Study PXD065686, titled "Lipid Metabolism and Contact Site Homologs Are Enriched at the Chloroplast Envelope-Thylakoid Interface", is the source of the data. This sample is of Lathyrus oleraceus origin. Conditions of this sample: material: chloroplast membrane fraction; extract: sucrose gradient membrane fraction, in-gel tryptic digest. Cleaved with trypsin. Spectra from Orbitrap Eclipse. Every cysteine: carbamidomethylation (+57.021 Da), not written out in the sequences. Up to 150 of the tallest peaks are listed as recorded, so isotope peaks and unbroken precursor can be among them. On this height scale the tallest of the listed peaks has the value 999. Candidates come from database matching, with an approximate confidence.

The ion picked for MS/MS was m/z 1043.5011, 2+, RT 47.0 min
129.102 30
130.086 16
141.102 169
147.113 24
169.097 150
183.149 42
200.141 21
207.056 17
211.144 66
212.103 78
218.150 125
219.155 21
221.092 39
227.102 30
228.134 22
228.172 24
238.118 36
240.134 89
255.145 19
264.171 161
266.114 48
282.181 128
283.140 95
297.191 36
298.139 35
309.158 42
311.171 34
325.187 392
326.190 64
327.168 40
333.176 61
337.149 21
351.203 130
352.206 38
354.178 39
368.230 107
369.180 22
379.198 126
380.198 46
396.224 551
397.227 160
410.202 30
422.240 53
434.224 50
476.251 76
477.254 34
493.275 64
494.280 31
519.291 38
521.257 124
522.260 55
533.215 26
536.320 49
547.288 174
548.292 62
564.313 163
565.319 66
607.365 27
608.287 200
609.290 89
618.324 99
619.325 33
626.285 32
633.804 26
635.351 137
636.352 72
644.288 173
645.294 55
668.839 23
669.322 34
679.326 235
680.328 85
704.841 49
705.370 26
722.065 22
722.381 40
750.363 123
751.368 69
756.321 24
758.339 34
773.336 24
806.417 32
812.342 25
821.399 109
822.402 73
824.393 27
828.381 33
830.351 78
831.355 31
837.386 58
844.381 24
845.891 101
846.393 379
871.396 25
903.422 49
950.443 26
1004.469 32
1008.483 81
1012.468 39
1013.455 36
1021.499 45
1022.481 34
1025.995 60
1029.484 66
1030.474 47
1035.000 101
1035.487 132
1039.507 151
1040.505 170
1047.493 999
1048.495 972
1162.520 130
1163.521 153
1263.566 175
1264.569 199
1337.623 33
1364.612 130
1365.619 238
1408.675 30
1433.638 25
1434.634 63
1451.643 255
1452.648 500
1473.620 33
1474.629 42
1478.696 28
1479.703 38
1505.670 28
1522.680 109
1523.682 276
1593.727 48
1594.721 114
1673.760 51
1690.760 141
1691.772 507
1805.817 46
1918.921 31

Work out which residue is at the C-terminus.
K (lysine).

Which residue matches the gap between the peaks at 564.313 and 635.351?
Subtraction gives 71.038, which matches the residue mass of alanine (A) (71.037).

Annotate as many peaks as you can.
147.113 = y1, 218.150 = y2, 333.176 = y3, 434.224 = y4, 521.257 = y5, 608.287 = y6, 679.326 = y7, 750.363 = y8, 821.399 = y9, 950.443 = y10, 1047.493 = y11, 1162.520 = y12, 1263.566 = y13, 1364.612 = y14, 1451.643 = y15, 1522.680 = y16, 1593.727 = y17, 1690.760 = y18, 845.891 = y18^2+, 169.097 = b2, 282.181 = b3, 396.224 = b4, 493.275 = b5, 564.313 = b6, 635.351 = b7, 722.381 = b8, 1039.507 = b11, 1478.696 = b16, 129.102 = y1-H2O, 130.086 = y1-NH3, 200.141 = y2-H2O, 1029.484 = y11-H2O, 1030.474 = y11-NH3, 1433.638 = y15-H2O, 1434.634 = y15-NH3, 1505.670 = y16-NH3, 1673.760 = y18-NH3, 837.386 = y18-NH3^2+, 264.171 = b3-H2O, 379.198 = b4-NH3, 476.251 = b5-NH3, 547.288 = b6-NH3, 618.324 = b7-NH3, 1021.499 = b11-H2O, 1022.481 = b11-NH3, 141.102 = a2, 368.230 = a4, 536.320 = a6, 183.149 = int PL-CO, 211.144 = int PL, 212.103 = int NP, 227.102 = int PE, 228.134 = int LN, 240.134 = int PAA, 283.140 = int NPA, 298.139 = int PEA, 325.187 = int PLN, 327.168 = int PAAS, 354.178 = int NPAA, 422.240 = int PLNP, 219.155 = y2 isotope, 326.190 = int PLN isotope, 380.198 = b4-NH3 isotope, 397.227 = b4 isotope, 477.254 = b5-NH3 isotope, 494.280 = b5 isotope, 522.260 = y5 isotope, 548.292 = b6-NH3 isotope, 565.319 = b6 isotope, 609.290 = y6 isotope, 619.325 = b7-NH3 isotope, 636.352 = b7 isotope, 680.328 = y7 isotope, 751.368 = y8 isotope, 822.402 = y9 isotope, 1040.505 = b11 isotope, 1048.495 = y11 isotope, 1163.521 = y12 isotope, 1264.569 = y13 isotope, 1479.703 = b16 isotope

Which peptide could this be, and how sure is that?
APLNPAASTTDPEAAASSTDAK, very high, 99%

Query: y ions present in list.
y1, y2, y3, y4, y5, y6, y7, y8, y9, y10, y11, y12, y13, y14, y15, y16, y17 and y18.

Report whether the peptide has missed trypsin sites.
Missed sites: 0.